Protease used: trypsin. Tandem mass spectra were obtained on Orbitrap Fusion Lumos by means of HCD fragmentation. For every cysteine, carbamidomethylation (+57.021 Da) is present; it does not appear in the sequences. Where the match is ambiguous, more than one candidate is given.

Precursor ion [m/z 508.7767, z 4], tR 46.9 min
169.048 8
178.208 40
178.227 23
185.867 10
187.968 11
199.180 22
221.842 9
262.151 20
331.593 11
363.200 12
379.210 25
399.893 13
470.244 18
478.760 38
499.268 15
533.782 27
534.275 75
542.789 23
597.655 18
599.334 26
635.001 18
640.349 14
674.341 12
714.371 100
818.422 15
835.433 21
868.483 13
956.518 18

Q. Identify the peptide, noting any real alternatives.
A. LQHLQGSALQK(+114.04)PFHASR (0.99)

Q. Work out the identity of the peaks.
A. 262.151 -> y2, 470.244 -> y4, 714.371 -> y6, 956.518 -> y7, 478.760 -> y7^2, 542.789 -> y8^2, 599.334 -> y9^2, 399.893 -> y9^3, 597.655 -> y15^3, 640.349 -> y16^3, 379.210 -> b3, 835.433 -> b8, 533.782 -> y8-H2O^2, 534.275 -> y8-NH3^2, 818.422 -> b8-NH3

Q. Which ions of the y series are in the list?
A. y2, y4, y6, y7, y8, y9, y15 and y16.

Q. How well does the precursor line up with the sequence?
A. The calculated value is m/z 508.7763, and the resulting error is +0.7 ppm.